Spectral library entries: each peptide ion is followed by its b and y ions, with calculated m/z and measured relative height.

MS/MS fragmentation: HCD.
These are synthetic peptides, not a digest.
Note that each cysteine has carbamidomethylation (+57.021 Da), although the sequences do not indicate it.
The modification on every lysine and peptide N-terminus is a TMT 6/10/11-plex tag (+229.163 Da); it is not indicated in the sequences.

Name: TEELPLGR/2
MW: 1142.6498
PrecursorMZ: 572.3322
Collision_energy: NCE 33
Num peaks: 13
175.119 440 y1
232.140 70 y2
331.218 130 b1
442.277 200 y4
460.260 180 b2
555.361 500 y5
589.303 729 b3
684.404 230 y6
702.387 999 b4
799.440 40 b5
813.446 230 y7
912.524 260 b6
969.545 300 b7

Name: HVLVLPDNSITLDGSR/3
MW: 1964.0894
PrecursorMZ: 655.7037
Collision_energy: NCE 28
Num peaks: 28
175.119 50 y1
233.652 30 b2 2+
290.194 310 b3 2+
319.172 220 y3
339.729 659 b4 2+
367.229 80 b1
396.271 110 b5 2+
434.199 120 y4
444.797 20 b6 2+
466.298 190 b2
502.311 30 b7 2+
547.283 150 y5
559.332 50 b8 2+
579.382 420 b3
587.789 999 y11 2+
602.848 180 b9 2+
644.331 190 y12 2+
648.331 659 y6
678.450 939 b4
709.914 20 b11 2+
761.415 200 y7
791.534 939 b5
848.447 150 y8
962.490 100 y9
1077.517 120 y10
1174.570 669 y11
1204.689 10 b9
1287.654 30 y12

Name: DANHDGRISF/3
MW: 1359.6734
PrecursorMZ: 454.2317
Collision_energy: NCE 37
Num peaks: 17
166.086 150 y1
253.118 80 y2
334.172 90 b4 2+
345.197 380 b1
391.685 90 b5 2+
416.234 390 b2
420.196 40 b6 2+
498.246 50 b7 2+
522.303 20 y4
530.277 999 b3
579.325 609 y5
598.305 10 b9 2+
667.336 20 b4
694.352 709 y6
782.363 20 b5
831.411 60 y7
839.385 20 b6

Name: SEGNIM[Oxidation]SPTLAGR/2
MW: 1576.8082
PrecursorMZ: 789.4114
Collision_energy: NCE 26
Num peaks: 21
175.119 440 y1
232.140 220 y2
303.178 240 y3
317.202 480 b1
416.262 140 y4
446.245 999 b2
503.266 150 b3
614.362 470 y6
617.309 370 b4
701.394 440 y7
730.393 599 b5
848.429 280 y8
877.429 390 b6
961.514 110 y9
964.461 400 b7
1075.556 70 y10
1132.578 440 y11
1162.561 110 b9
1261.620 180 y12
1275.645 150 b10
1403.704 110 b12

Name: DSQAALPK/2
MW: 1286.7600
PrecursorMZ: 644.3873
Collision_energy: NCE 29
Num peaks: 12
345.197 270 b1
376.276 60 y1
432.229 110 b2
473.328 999 y2
560.288 200 b3
586.413 200 y3
631.325 270 b4
657.450 240 y4
702.362 290 b5
728.487 110 y5
815.446 889 b6
943.577 120 y7

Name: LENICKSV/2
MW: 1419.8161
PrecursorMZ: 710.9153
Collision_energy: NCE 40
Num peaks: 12
343.254 649 b1
472.297 659 b2
562.376 320 y3
586.340 999 b3
608.860 190 b6 2+
652.376 130 b7 2+
699.424 440 b4
722.407 609 y4
835.491 220 y5
859.455 320 b5
949.534 310 y6
1078.576 380 y7

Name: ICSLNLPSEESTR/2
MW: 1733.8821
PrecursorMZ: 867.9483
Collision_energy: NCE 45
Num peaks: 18
175.119 999 y1
276.167 180 y2
343.254 649 b1
363.199 380 y3
492.241 250 y4
503.285 549 b2
590.317 679 b3
621.284 50 y5
703.401 350 b4
708.316 40 y6
805.369 190 y7
817.444 599 b5
918.453 50 y8
930.528 60 b6
1032.496 30 y9
1145.580 20 y10
1232.612 20 y11
1392.642 20 y12

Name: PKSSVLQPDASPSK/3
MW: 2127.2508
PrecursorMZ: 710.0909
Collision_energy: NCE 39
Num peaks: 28
280.684 110 y3 2+
324.200 20 y4 2+
342.744 40 b2 2+
376.276 260 y1
386.260 70 b3 2+
429.776 569 b4 2+
463.308 210 y2
465.758 30 y7 2+
479.310 779 b5 2+
535.852 739 b6 2+
560.361 999 y3
599.882 849 b7 2+
647.393 310 y4
648.408 80 b8 2+
684.481 30 b2
705.922 170 b9 2+
718.430 330 y5
741.440 20 b10 2+
771.513 30 b3
784.956 20 b11 2+
833.457 120 y6
858.545 100 b4
930.509 420 y7
957.613 150 b5
1058.568 10 y8
1070.697 120 b6
1198.756 90 b7
1410.836 10 b9